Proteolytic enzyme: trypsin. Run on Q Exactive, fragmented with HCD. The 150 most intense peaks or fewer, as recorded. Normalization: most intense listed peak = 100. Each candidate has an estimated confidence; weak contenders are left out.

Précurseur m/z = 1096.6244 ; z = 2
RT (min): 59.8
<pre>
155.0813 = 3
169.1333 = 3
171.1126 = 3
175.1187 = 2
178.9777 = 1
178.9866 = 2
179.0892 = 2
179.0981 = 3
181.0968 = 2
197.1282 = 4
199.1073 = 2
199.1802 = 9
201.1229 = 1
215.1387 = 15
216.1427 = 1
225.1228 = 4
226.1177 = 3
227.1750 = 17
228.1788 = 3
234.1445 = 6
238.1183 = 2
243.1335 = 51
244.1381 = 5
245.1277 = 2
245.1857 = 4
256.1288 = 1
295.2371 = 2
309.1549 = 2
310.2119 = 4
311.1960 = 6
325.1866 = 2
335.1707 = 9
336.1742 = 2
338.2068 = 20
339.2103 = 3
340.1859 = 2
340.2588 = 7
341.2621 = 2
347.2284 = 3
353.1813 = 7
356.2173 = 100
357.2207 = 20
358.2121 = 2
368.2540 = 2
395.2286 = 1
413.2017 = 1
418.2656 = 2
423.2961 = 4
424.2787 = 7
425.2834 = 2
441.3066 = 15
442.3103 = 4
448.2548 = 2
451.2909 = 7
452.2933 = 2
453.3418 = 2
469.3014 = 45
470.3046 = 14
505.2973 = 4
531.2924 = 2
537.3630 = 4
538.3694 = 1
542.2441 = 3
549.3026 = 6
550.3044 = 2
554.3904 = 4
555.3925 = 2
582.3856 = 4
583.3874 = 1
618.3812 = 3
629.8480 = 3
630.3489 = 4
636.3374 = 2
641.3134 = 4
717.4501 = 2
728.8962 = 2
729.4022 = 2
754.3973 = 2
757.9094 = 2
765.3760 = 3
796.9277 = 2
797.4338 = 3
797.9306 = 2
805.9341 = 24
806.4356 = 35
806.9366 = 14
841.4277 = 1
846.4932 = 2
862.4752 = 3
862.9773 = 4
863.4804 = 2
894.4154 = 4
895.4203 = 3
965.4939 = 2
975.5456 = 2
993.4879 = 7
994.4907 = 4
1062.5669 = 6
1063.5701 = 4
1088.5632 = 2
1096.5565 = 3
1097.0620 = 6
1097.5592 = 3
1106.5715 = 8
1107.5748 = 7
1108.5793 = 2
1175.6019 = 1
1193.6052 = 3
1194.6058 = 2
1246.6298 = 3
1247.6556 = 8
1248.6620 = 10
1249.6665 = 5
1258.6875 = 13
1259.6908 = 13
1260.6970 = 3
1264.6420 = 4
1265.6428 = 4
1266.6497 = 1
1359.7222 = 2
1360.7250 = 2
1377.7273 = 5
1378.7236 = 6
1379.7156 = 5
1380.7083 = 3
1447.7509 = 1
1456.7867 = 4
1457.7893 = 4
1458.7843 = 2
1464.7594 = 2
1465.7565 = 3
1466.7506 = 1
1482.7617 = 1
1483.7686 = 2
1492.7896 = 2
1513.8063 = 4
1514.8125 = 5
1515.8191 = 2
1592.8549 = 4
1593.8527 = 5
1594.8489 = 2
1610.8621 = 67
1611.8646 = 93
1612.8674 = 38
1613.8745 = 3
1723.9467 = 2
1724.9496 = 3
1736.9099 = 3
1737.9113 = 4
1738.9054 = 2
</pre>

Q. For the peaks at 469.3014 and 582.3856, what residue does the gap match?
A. The residue matching the gap of 113.0842 is leucine or isoleucine (L/I), residue mass 113.0841.

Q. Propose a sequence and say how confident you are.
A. ELLLIPGPTPVSEEVLSALSK (confidence 0.99)

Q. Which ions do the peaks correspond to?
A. PG internal 155.0813, PV-CO internal 169.1333, PT-CO internal 171.1126, PT-H2O internal 181.0968, PV internal 197.1282, PT internal 199.1073, LL-CO internal 199.1802, LS internal 201.1229, a2+ 215.1387, a2+ iso1 216.1427, b2-H2O+ 225.1228, LL internal 227.1750, LL internal iso1 228.1788, y2+ 234.1445, GPT-H2O internal 238.1183, b2+ 243.1335, b2+ iso1 244.1381, GPT internal 256.1288, b3-H2O+ 338.2068, b3-H2O+ iso1 339.2103, LLL internal 340.2588, LLL internal iso1 341.2621, y3+ 347.2284, PGPT internal 353.1813, b3+ 356.2173, b3+ iso1 357.2207, PTPV internal 395.2286, PVSE internal 413.2017, y4+ 418.2656, a4+ 441.3066, a4+ iso1 442.3103, b4-H2O+ 451.2909, b4-H2O+ iso1 452.2933, LLLI internal 453.3418, b4+ 469.3014, b4+ iso1 470.3046, y5+ 505.2973, PVSEE internal 542.2441, PGPTPV internal 549.3026, PGPTPV internal iso1 550.3044, a5+ 554.3904, a5+ iso1 555.3925, b5+ 582.3856, b5+ iso1 583.3874, y6+ 618.3812, y12++ 629.8480, y12++ iso1 630.3489, PVSEEV internal 641.3134, y7+ 717.4501, y14++ 728.8962, y14++ iso1 729.4022, y16-H2O++ 796.9277, y16-H2O++ iso1 797.4338, y16-H2O++ iso2 797.9306, y16++ 805.9341, y16++ iso1 806.4356, y16++ iso2 806.9366, y8+ 846.4932, y17++ 862.4752, y17++ iso1 862.9773, y17++ iso2 863.4804, y10+ 1062.5669, y10+ iso1 1063.5701, y12+ 1258.6875, y12+ iso1 1259.6908, y12+ iso2 1260.6970, y14+ 1456.7867, y14+ iso1 1457.7893, y14+ iso2 1458.7843, y15+ 1513.8063, y15+ iso1 1514.8125, y15+ iso2 1515.8191, y16-H2O+ 1592.8549, y16-H2O+ iso1 1593.8527, y16-H2O+ iso2 1594.8489, y16+ 1610.8621, y16+ iso1 1611.8646, y16+ iso2 1612.8674, y16+ iso3 1613.8745, y17+ 1723.9467, y17+ iso1 1724.9496

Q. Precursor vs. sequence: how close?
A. The calculated m/z comes out at 1096.6249, for an error of -0.4 ppm.

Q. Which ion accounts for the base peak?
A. The identity of the m/z 356.2173 peak is b3+: the first 3 residues (ELL), charge 1+.